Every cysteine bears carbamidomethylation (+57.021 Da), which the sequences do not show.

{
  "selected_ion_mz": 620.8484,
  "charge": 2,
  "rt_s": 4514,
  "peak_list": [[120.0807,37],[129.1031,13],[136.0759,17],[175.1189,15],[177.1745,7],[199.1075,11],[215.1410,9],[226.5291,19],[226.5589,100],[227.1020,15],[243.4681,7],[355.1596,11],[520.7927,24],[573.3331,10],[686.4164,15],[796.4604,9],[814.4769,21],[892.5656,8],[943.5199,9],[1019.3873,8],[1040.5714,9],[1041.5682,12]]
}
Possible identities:
  LSPEQLLDVAR [99%]
Calculated monoisotopic mass: 1239.6823 Da
Precursor mass error: -0.0 ppm
Explained intensity: 32%
Backbone bonds with an ion: 6 of 10
Observed mass: 1239.682 Da
Residues the ladder does not order: L1-S2, L7-A10
Ions assigned:
y1 175.1189
y5 573.3331
y6 686.4164
y7 814.4769
y8 943.5199
y9 1040.5714
y9++ 520.7927
y7-H2O 796.4604
PEQ internal 355.1596

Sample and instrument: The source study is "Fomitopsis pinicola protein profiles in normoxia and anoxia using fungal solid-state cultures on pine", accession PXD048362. Origin (species): Fomitopsis pinicola. Proteins were cut into peptides with trypsin. Tandem mass spectra were obtained on Orbitrap Exploris 480.